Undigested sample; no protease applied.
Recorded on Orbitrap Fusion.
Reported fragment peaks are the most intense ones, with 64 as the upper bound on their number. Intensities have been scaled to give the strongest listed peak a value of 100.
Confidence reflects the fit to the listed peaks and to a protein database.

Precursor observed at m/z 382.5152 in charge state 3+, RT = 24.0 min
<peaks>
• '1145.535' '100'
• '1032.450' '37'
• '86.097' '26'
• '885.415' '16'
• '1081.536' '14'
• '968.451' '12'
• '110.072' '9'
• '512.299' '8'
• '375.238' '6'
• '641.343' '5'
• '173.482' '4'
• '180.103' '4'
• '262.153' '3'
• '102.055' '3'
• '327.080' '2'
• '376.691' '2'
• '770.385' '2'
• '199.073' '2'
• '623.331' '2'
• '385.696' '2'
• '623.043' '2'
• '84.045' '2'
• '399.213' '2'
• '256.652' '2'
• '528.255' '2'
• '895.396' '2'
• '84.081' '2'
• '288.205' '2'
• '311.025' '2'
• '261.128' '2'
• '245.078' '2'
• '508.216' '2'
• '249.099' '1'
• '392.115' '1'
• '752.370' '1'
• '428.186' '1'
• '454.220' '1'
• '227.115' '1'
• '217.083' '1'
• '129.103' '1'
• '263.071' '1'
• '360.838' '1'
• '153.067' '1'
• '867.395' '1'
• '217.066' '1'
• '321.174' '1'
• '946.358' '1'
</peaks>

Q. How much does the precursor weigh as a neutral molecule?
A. 1144.524 Da, where the mass equals 3 times (m/z − 1.00728).

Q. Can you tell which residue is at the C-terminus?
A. It is leucine or isoleucine (L/I).

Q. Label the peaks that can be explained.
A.
  1145.535 p
  1032.450 y_8
  86.097 immonium L/I
  885.415 y_7
  968.451 y_8-CH4SO
  110.072 immonium H
  512.299 y_4
  375.238 y_3
  641.343 y_5
  102.055 immonium E
  376.691 y_6-H2O^2+
  770.385 y_6
  623.331 y_5-H2O
  385.696 y_6^2+
  84.045 immonium E-H2O
  256.652 y_4^2+
  288.205 y_2
  261.128 b_2
  245.078 int(DE)
  508.216 y_8-NH3^2+
  392.115 int(M(+15.99)DE)
  752.370 y_6-H2O
  217.083 int(DE-CO)
  263.071 int(M(+15.99)D)
  867.395 y_7-H2O
  321.174 y_5^2+

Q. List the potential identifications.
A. IM(+15.99)DEEHSRL
Probability: 99%

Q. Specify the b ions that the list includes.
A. b2.

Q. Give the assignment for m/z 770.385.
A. That peak, m/z 770.385, is y_6: the last 6 residues (EEHSRL), charge 1+.

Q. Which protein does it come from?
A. Steroid hormone receptor ERR2 (ESRRB, O95718), residues 306 to 314.